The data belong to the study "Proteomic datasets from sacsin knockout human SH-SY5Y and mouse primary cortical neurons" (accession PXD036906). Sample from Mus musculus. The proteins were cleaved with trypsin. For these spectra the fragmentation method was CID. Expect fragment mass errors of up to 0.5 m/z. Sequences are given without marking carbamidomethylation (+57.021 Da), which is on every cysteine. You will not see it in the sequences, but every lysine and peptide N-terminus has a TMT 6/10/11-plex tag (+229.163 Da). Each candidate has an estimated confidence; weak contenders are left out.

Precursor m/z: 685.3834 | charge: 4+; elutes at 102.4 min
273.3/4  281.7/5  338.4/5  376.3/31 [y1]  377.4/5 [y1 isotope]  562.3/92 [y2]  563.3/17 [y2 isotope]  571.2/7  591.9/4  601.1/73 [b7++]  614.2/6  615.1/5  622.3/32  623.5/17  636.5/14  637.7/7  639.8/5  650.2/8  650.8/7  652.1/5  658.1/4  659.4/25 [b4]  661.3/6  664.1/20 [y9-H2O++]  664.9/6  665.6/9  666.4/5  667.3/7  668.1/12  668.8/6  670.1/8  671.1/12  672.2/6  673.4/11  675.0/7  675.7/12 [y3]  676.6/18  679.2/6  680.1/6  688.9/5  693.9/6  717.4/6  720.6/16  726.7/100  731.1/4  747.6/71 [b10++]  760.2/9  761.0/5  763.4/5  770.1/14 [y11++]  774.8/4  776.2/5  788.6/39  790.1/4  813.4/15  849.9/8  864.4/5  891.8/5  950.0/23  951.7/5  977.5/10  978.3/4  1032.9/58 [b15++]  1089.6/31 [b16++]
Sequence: QGPFPSKPPVPDNDEIWK
Est. probability: 90%
Modifications: only the fixed ones | Elemental formula: C119[13C]12H199N26[15N]3O34 | Calculated monoisotopic mass: 2737.5048 Da | Backbone bonds with an ion: 6 of 17 | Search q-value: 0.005 | Protein: Protein PRRC2C (Prrc2c, Q3TLH4) | Order not shown by the fragments: Q1-F4, P5-K7, P8-V10, P11-E15